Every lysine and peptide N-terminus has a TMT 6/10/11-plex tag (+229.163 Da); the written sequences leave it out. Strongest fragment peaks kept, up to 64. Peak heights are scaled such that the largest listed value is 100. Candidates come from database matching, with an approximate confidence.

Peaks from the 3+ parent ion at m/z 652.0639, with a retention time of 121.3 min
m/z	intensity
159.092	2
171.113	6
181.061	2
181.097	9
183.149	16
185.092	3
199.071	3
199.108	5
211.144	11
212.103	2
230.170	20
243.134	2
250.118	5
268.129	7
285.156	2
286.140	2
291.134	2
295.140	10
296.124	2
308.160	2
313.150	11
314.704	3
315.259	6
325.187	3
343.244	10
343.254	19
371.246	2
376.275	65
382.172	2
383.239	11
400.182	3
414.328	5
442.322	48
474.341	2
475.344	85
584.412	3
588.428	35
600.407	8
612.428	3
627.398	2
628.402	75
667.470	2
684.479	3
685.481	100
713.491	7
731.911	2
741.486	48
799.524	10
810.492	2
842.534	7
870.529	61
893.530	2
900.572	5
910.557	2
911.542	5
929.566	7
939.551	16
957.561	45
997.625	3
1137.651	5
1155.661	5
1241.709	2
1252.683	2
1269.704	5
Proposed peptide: LVWIESPTNPLVK - 99%
PTMs: only the fixed ones
Formula: C87[13C]8H154N18[15N]2O23
Theoretical neutral mass: 1953.1705 Da
Mass error: -0.3 ppm
Bonds covered: 12 of 12
Order not shown by the fragments: none
Fragment ions:
| m/z | ion |
|---|---|
| 685.481 | y4 |
| 475.344 | y2 |
| 628.402 | b3 |
| 376.275 | y1 |
| 870.529 | b5 |
| 442.322 | b2 |
| 741.486 | b4 |
| 957.561 | b6 |
| 588.428 | y3 |
| 230.170 | tag ion |
| 343.254 | b1 |
| 183.149 | internal-PL-CO |
| 939.551 | b6-H2O |
| 211.144 | internal-PL |
| 313.150 | internal-PTN |
| 799.524 | y5 |
| 343.244 | y4++ |
| 295.140 | internal-PTN-H2O |
| 181.097 | internal-PT-H2O |
| 600.407 | a3 |
| 268.129 | internal-SPT-H2O |
| 929.566 | a6 |
| 713.491 | a4 |
| 842.534 | a5 |
| 171.113 | internal-PT-CO |
| 315.259 | a1 |
| 414.328 | a2 |
| 1269.704 | b9 |
| 199.108 | internal-PT |
| 1137.651 | b8-H2O |
| 1155.661 | b8 |
| 900.572 | y6 |
| 325.187 | internal-NPL |
| 997.625 | y7 |
| 185.092 | internal-SP |
| 400.182 | internal-SPTN |
| 667.470 | y4-H2O |
| 159.092 | immonium W |
| 286.140 | internal-SPT |
| 1252.683 | b9-NH3 |
| 243.134 | internal-IE |
| 212.103 | internal-NP |
| 1241.709 | a9 |

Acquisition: The sample under study is from Drosophila melanogaster. Recorded for this sample: run type: fraction series; strain: w1118; material: thorax (skeletal muscle), male; mixed conditions: age 1 week and 8 weeks; fraction: 14. For digestion, trypsin was used. For these measurements the instrument was Orbitrap Fusion and fragmentation was done by HCD.